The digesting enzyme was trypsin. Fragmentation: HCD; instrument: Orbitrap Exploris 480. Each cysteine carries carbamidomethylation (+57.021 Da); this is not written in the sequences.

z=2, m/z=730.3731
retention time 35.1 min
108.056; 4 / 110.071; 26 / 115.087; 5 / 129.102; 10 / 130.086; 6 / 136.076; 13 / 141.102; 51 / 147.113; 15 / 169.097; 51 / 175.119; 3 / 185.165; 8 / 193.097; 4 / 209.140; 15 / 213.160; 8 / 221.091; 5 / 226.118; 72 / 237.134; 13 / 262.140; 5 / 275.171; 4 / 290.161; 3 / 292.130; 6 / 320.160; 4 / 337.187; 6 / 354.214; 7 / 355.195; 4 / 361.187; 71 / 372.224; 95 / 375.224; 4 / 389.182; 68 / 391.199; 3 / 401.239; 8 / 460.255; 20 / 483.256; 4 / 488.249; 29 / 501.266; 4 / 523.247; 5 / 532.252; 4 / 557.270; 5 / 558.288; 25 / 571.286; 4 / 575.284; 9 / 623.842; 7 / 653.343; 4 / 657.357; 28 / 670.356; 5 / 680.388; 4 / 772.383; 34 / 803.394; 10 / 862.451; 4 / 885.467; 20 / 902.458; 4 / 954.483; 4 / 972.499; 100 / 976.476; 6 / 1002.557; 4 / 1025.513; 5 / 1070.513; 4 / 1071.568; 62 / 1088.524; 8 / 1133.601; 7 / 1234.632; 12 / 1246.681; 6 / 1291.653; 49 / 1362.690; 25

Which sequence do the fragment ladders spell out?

The precursor is at m/z 730.3731, its charge is 2+, and its neutral mass is 1458.732 Da.

Reading from the C-terminal end, the y series starts at water plus a proton (19.018):
y1 147.113: +128.095 = K
y2 275.171: +128.058 = Q
y3 372.224: +97.053 = P
y4 501.266: +129.042 = E
y5 558.288: +57.022 = G
y6 657.357: +99.069 = V
y7 772.383: +115.026 = D
y8 885.467: +113.084 = L/I
y9 972.499: +87.032 = S
y10 1071.568: +99.069 = V
y11 1234.632: +163.064 = Y
y12 1291.653: +57.021 = G
y13 1362.690: +71.037 = A
From the final y ion to the whole peptide (MH+): 97.05 = P

b series from the N-terminal end, starting value H+ (1.007):
b2 169.097: +168.090 = maybe A + P; order not shown
b3 226.118: +57.021 = G
b4 389.182: +163.064 = Y
b5 488.249: +99.067 = V
b6 575.284: +87.035 = S
b8 803.394: +228.110 = maybe D + L/I, or E + V, or M + P; order not shown
b9 902.458: +99.064 = V
b? 1088.524: +186.066 = maybe W, or A + D, or E + G; order not shown
Whole peptide (MH+, less water) minus the last b ion: 353.20 = a gap (residues unknown)

The matched sequence, PAGYVSIDVGEPQK, has a theoretical mass of 1458.735 Da. The steps do not tell L from I, so the letters chosen there are not shown by the ladders.

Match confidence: very high, 99%
Fragment matches: y1-H2O+ at 129.102 | y1-NH3+ at 130.086 | imm Y at 136.076 | a2+ at 141.102 | y1+ at 147.113 | b2+ at 169.097 | int. GY-CO at 193.097 | int. GY at 221.091 | b3+ at 226.118 | y2+ at 275.171 | int. AGY at 292.130 | int. GYV at 320.160 | y3-H2O+ at 354.214 | y3-NH3+ at 355.195 | a4+ at 361.187 | y3+ at 372.224 | b4+ at 389.182 | int. AGYV at 391.199 | a5+ at 460.255 | y4-H2O+ at 483.256 | b5+ at 488.249 | y4+ at 501.266 | b6-H2O+ at 557.270 | y5+ at 558.288 | b6+ at 575.284 | y6+ at 657.357 | b7-H2O+ at 670.356 | y7+ at 772.383 | b8+ at 803.394 | y8+ at 885.467 | b9+ at 902.458 | y9-H2O+ at 954.483 | y9+ at 972.499 | b11-H2O+ at 1070.513 | y10+ at 1071.568 | b11+ at 1088.524 | y11+ at 1234.632 | y12+ at 1291.653 | y13+ at 1362.690